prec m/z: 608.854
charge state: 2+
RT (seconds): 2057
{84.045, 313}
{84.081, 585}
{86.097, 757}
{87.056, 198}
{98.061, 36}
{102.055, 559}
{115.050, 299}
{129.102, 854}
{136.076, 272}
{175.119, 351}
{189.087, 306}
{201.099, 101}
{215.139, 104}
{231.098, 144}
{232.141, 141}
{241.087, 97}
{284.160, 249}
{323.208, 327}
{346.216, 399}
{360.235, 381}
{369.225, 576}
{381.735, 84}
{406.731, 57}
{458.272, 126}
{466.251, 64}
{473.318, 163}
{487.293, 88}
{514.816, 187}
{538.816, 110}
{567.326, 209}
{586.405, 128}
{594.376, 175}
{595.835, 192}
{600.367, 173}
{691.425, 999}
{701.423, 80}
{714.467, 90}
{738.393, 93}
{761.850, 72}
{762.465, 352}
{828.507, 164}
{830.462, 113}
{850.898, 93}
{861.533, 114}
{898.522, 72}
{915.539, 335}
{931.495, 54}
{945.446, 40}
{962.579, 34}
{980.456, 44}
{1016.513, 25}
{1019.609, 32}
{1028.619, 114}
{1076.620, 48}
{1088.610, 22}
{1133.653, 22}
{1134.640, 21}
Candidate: STLSNQLLGRK, very high, 99%
Formula: C51H93N17O17
Backbone bonds with an ion: 7 of 10
Fragment matches: [(84.045, "imm(Q-NH3)"), (84.081, "imm(K-NH3)"), (86.097, "imm(L/I)"), (87.056, "imm(N)"), (129.102, "y1-H2O+"), (189.087, "b2+"), (284.160, "b3-H2O+"), (360.235, "y3+"), (458.272, "y8++"), (473.318, "y4+"), (514.816, "y9++"), (586.405, "y5+"), (714.467, "y6+"), (828.507, "y7+"), (898.522, "y8-NH3+"), (915.539, "y8+"), (1028.619, "y9+")]
Probably mixed in: KVASTLTEEGGGGGGGGGTVAPPKPPR (4+), giving y1+ 175.119, y3+ 369.225, y5+ 594.376, y6+ 691.425, b7+ 701.423, y7+ 762.465, b8+ 830.462, y8+ 861.533, y9+ 962.579, y11+ 1076.620

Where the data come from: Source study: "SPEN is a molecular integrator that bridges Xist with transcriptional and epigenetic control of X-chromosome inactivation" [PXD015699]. Species sampled: Mus musculus. Experimental condition: material: nuclear extract; extract: GFP-trap immunoprecipitate. Digestion of the proteins employed trypsin. Spectra were recorded on Q Exactive HF-X using HCD fragmentation.